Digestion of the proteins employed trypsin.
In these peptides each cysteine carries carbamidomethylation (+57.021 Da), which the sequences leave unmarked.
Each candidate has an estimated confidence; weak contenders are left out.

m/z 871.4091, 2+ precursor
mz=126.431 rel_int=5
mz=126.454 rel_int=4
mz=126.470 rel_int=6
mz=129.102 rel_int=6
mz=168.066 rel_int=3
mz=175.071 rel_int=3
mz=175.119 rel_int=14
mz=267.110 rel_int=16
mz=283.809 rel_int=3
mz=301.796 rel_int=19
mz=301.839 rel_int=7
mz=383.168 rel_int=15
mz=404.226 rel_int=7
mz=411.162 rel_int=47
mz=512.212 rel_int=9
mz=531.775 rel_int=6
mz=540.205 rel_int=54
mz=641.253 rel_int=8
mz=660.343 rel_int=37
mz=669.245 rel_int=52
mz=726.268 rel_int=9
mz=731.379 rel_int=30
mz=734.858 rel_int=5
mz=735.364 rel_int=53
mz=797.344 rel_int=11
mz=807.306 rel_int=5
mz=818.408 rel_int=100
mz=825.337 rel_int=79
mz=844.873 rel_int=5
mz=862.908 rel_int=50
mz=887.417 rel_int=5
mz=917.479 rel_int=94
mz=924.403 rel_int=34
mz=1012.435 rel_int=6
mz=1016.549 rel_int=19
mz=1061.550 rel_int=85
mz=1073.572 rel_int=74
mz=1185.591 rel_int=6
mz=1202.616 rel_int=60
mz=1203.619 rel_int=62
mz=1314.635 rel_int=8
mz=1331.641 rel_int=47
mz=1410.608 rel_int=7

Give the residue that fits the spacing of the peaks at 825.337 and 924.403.
That is a gap of 99.066, so it matches valine (V) (residue mass 99.068).

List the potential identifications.
SGEHEEGVVSAGGAAAASR (prob. 99%)

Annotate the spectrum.
y1 175.119, int EH 267.110, a4 383.168, y4 404.226, b4 411.162, a5 512.212, b5 540.205, a6 641.253, y8 660.343, b6 669.245, b7 726.268, y9 731.379, y16++ 734.858, a8 797.344, y10 818.408, b8 825.337, y11 917.479, b9 924.403, y12 1016.549, y13 1073.572, y14-NH3 1185.591, y14 1202.616, y14 13C 1203.619, y15-NH3 1314.635, y15 1331.641

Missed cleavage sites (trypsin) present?
No.